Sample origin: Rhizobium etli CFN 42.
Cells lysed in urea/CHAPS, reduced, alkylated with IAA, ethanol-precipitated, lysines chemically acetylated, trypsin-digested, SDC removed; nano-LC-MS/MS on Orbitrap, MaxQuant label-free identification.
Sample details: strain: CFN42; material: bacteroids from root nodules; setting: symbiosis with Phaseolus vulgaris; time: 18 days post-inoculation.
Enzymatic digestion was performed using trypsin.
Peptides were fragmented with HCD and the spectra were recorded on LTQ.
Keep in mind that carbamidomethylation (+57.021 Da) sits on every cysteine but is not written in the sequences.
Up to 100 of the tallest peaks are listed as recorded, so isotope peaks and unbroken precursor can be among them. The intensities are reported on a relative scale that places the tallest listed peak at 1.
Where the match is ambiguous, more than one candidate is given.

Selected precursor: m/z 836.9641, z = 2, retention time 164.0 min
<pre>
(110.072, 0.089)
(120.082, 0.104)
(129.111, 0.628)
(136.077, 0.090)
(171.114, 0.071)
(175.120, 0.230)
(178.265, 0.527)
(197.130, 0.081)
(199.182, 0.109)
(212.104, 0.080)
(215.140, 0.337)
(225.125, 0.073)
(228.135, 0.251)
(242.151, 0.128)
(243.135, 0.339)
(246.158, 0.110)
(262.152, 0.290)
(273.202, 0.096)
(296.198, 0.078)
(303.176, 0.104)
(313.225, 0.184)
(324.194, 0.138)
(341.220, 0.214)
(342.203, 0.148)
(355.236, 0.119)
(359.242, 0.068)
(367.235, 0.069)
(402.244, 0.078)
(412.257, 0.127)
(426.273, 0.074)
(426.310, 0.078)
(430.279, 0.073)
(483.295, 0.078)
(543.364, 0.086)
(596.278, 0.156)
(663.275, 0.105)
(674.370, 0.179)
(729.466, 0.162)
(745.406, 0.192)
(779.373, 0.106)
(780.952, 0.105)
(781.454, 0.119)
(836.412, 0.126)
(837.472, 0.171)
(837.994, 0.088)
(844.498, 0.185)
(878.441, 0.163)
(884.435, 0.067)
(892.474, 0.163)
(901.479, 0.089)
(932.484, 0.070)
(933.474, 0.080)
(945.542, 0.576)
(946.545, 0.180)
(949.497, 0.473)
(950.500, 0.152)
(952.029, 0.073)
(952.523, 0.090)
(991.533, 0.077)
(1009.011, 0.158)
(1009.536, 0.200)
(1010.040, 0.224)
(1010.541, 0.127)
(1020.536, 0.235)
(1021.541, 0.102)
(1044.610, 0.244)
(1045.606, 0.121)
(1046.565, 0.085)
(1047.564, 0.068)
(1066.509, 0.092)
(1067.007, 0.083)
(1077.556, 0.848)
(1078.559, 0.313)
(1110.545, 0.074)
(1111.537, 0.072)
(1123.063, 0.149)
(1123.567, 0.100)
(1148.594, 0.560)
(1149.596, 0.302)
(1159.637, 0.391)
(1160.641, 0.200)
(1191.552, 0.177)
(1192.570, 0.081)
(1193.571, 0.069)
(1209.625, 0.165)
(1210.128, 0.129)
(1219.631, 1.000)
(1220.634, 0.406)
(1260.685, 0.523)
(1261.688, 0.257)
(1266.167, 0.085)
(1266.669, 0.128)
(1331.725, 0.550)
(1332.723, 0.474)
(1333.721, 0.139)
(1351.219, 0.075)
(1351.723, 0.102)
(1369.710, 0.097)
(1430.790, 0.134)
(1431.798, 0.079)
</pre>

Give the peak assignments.
175.120 -> y1+ +R, 246.158 -> y2+ +A, 359.242 -> y3+ +I, 430.279 -> y4+ +A, 543.364 -> y5+ +L, 729.466 -> y7+ +SV, 844.498 -> y8+ +D, 945.542 -> y9+ +T, 1044.610 -> y10+ +V, 1159.637 -> y11+ +D, 1260.685 -> y12+ +T, 1331.725 -> y13+ +A, 1430.790 -> y14+ +V, 243.135 -> b2+ +EI, 342.203 -> b3+ +V, 225.125 -> b2-H2O+, 324.194 -> b3-H2O+, 215.140 -> a2+, 946.545 -> y9+ M+1, 1045.606 -> y10+ M+1, 1160.641 -> y11+ M+1, 1261.688 -> y12+ M+1, 1332.723 -> y13+ M+1, 1333.721 -> y13+ M+2, 1431.798 -> y14+ M+1

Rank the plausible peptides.
EIVATDVTDSVLAIAR [high]

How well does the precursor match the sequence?
The calculated value is m/z 836.9594, and the resulting error is +5.6 ppm.

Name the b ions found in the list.
b2 and b3.

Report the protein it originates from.
L-idonate 5-dehydrogenase protein (idnD, Q2K1I7), residues 195 to 210.

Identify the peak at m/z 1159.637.
At m/z 1159.637: y11+, corresponding to the last 11 residues (DVTDSVLAIAR), charge 1+.